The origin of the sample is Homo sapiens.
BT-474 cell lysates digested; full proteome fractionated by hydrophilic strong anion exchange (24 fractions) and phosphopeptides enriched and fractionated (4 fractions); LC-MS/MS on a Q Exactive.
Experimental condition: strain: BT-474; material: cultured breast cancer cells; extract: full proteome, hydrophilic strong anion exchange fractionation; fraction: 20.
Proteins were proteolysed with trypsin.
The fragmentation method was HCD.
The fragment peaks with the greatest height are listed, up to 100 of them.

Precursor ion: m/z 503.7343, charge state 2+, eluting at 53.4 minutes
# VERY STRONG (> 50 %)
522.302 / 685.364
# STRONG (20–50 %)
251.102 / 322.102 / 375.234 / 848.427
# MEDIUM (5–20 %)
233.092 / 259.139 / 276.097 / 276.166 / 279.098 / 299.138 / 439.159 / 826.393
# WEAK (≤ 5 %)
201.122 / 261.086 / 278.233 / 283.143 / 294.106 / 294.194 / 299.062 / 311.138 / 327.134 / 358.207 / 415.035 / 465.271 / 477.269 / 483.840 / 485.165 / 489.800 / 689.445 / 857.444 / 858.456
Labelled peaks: y2 +TR (276.17) | y3 +V (375.23) | y4 +F (522.30) | y5 +Y (685.36) | y6 +Y (848.43) | b2 +(carb)-DY (322.10) | b3 +Y (485.17) | y2-NH3 (259.14) | y3-NH3 (358.21) | a2 (294.11) | internal VT (201.12) | internal YF-CO (283.14) | internal YY-CO (299.14) | internal YF (311.14) | internal YY (327.13)
Matches: {"(carb)-DYYFVTR": "high"}
Monoisotopic mass: 1005.4556 Da
Precursor error: -1.5 ppm
Backbone bonds with an ion: 5 of 6
Stretches of unproven order: T6-R7